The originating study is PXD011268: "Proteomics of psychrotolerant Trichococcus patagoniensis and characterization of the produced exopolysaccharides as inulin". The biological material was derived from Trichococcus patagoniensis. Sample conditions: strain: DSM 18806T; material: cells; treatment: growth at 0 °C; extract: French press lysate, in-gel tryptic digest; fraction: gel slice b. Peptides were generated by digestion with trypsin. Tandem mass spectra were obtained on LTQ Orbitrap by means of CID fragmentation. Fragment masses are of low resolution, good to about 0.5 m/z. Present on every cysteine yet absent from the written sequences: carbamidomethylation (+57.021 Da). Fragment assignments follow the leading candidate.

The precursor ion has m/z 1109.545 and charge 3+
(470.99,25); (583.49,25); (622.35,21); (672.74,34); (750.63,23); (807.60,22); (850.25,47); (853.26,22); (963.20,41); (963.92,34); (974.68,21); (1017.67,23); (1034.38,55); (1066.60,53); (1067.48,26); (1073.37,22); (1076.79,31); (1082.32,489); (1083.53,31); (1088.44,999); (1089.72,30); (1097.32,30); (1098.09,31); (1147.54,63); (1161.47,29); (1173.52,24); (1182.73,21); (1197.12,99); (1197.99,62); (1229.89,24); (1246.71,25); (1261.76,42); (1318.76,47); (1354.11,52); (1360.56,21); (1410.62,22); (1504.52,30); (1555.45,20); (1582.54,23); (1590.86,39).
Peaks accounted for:
622.35  y5
850.25  y7 +VE
963.20  y8 +L
1034.38  y9 +A
1147.54  y10 +I
1246.71  y11 +V
1161.47  y20 2+
1197.12  y21 2+ +A
1318.76  y23 2+ +DK
1354.11  y24 2+ +A
1410.62  y25 2+ +L
1182.73  b21 2+
1082.32  b19-NH3 2+
1173.52  b21-H2O 2+
Leading candidate: EM[Oxidation]ETLADKAINECTTVEEVIALVEEM[Oxidation]KAK
Confidence in the match: confident, 99%
Alternative assignments: none in contention
PTMs: oxidation on M2 and oxidation on M26; Calculated monoisotopic mass: 3325.5979 Da; Share of listed intensity explained: 37%; Cleavages seen: 11 of 28; Taxon: Trichococcus patagoniensis; Observed mass: 3325.613 Da; Order not fixed by the main ion series: E1-T4, D7-K8, I10-E18, V23-E24, E25-K29